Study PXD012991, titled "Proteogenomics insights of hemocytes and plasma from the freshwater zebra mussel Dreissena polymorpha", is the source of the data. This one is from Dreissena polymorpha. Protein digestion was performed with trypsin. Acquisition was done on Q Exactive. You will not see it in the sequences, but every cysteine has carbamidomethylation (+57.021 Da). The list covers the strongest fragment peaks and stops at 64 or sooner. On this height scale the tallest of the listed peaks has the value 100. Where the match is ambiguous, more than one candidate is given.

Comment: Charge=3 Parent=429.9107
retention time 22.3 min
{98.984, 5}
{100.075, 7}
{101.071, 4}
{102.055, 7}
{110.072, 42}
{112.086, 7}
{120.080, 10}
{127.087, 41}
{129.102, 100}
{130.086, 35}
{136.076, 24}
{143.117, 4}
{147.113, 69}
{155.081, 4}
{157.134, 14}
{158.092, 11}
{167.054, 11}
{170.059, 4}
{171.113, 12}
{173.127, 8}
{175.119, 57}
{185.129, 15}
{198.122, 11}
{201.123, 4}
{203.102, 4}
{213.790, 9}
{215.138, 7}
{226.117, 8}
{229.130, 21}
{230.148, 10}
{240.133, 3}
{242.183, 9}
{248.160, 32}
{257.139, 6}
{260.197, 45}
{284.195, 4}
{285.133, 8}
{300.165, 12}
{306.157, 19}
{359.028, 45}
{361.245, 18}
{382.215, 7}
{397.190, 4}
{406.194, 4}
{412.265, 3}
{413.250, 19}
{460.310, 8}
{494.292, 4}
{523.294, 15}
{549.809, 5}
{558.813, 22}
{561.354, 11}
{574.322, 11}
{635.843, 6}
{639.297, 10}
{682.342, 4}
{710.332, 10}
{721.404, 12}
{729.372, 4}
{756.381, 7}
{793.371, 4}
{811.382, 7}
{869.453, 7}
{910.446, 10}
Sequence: K[Carbamyl]ARPCATVITK
Reliability: 0.60
Next best: [Carbamyl]-KARPCATVITK (confidence 0.30)
Protein: Alpha-2-macroglobulin (DPMN_107739, A0A9D4K7I7)
Fragment assignments, assuming the first: 112.086 imm. R-NH3 | 129.102 y1-H2O | 130.086 y1-NH3 | 147.113 y1 | 226.117 b2-NH3 | 230.148 y2-H2O | 248.160 y2 | 361.245 y3 | 382.215 b3-NH3 | 406.194 b7-NH3²⁺ | 460.310 y4 | 523.294 y9²⁺ | 549.809 y10-H2O²⁺ | 558.813 y10²⁺ | 561.354 y5 | 639.297 b5-NH3 | 811.382 b7-NH3